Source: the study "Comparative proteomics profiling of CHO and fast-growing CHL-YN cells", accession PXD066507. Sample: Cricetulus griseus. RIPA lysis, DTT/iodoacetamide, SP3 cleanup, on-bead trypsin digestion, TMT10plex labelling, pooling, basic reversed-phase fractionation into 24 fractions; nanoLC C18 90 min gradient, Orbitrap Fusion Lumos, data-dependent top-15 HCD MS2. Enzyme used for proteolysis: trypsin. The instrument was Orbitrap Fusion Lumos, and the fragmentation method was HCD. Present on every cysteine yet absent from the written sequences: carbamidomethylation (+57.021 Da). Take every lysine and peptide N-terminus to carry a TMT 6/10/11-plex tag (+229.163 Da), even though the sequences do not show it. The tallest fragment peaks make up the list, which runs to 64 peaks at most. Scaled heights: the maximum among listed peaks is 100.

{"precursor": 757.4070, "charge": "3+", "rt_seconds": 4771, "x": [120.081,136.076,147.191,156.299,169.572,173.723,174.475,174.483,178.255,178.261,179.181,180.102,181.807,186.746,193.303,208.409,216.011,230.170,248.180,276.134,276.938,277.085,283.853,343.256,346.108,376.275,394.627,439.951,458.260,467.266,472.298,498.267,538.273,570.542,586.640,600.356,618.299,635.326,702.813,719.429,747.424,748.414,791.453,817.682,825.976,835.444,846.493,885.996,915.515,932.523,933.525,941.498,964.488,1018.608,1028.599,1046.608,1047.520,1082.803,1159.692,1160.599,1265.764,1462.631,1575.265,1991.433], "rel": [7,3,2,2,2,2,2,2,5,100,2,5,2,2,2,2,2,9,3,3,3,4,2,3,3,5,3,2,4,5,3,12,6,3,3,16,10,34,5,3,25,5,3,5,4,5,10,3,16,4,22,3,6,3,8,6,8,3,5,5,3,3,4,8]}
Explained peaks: 538.273 -> y(4), 635.326 -> y(5), 748.414 -> y(6), 835.444 -> y(7), 964.488 -> y(8), 343.256 -> b(1), 472.298 -> b(2), 600.356 -> b(3), 747.424 -> b(4), 846.493 -> b(5), 933.525 -> b(6), 1046.608 -> b(7), 1159.692 -> b(8), 618.299 -> y(5)-NH3, 1047.520 -> y(9)-CH4SO, 915.515 -> b(6)-H2O, 1028.599 -> b(7)-H2O, 719.429 -> a(4), 1018.608 -> a(7), 276.134 -> int QF, 277.085 -> int M(ox)E, 120.081 -> immonium F, 230.170 -> whole tag
Putative peptide: LEQFVSILM(ox)ESIPPREH
Certainty: 99%
Close rivals: -
Precursor error: +0.5 ppm
Intensity explained: 48%
Bond coverage: 13 of 16
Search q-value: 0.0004
Residues whose order the peaks leave open: P14-H17